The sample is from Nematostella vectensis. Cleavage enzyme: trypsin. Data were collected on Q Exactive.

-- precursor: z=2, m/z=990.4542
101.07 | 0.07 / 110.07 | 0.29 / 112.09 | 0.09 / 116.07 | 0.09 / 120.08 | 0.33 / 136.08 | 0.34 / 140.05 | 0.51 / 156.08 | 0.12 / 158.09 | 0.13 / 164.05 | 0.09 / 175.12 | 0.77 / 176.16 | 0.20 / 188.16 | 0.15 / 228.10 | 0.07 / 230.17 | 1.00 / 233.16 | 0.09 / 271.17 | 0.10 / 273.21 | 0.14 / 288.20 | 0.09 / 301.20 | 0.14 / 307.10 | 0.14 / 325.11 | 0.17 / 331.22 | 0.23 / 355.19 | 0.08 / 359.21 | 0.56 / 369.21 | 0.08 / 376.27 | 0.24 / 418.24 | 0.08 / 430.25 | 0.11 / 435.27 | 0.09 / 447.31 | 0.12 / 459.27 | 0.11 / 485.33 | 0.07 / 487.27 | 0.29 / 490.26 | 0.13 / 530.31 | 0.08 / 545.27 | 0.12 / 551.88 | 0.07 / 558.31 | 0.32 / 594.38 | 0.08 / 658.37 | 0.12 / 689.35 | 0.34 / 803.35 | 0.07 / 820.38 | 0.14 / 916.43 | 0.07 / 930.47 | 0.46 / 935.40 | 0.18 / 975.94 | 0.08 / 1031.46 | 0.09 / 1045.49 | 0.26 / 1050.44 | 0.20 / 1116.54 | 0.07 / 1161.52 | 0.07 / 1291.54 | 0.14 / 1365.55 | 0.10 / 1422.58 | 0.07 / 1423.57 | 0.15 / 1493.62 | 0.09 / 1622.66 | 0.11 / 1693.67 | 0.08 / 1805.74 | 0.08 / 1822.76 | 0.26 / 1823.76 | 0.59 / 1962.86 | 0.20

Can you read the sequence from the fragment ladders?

In neutral form, the 2+ precursor at m/z 990.4542 has a mass of 1978.894 Da.

y ions, from the C-terminus, starting at water plus a proton (19.018):
y1 175.12: +156.10 = R
y2 288.20: +113.08 = L/I
y3 435.27: +147.07 = F
y 930.47: +495.20 = residues left unassigned
y 1045.49: +115.02 = D
y 1291.54: +246.05 = a mass that would fit D + M
y 1422.58: +131.04 = M
y 1493.62: +71.04 = A
Going from the last y ion to the whole peptide (MH+): 486.28 = a mass that would fit A + W, or E + Q, after taking off the terminal +229.16

b ladder (N-terminus first), start = proton (1.007):
b1 359.21: +358.20 = E with the terminal +229.16
b2 487.27: +128.06 = Q
b3 558.31: +71.04 = A
b4 689.35: +131.04 = M
b5 820.38: +131.03 = M
b6 935.40: +115.02 = D
b7 1050.44: +115.04 = D

That gives [+229.1629]-EQAMMDD{495.20}FLR; these steps do not settle the rest. Each L may be isoleucine.

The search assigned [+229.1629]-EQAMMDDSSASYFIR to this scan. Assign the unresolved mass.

495.20 Da is SSASY, whose residues add up to 495.197.
The peptide's calculated mass is 1978.897 Da.

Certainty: very high
Peak labels: Imm-Q (101.07) | Imm-R-NH3 (112.09) | Imm-F (120.08) | Imm-Y (136.08) | y1-NH3+ (158.09) | y1+ (175.12) | tag ion (230.17) | y2-NH3+ (271.17) | y2+ (288.20) | a1+ (331.22) | b1+ (359.21) | y3-NH3+ (418.24) | y3+ (435.27) | a2+ (459.27) | b2+ (487.27) | a3+ (530.31) | b3+ (558.31) | b4+ (689.35) | b5-NH3+ (803.35) | b5+ (820.38) | y8+ (930.47) | b6+ (935.40) | y9+ (1045.49) | b7+ (1050.44) | y11+ (1291.54) | b11-NH3+ (1365.55) | y12+ (1422.58) | y13+ (1493.62)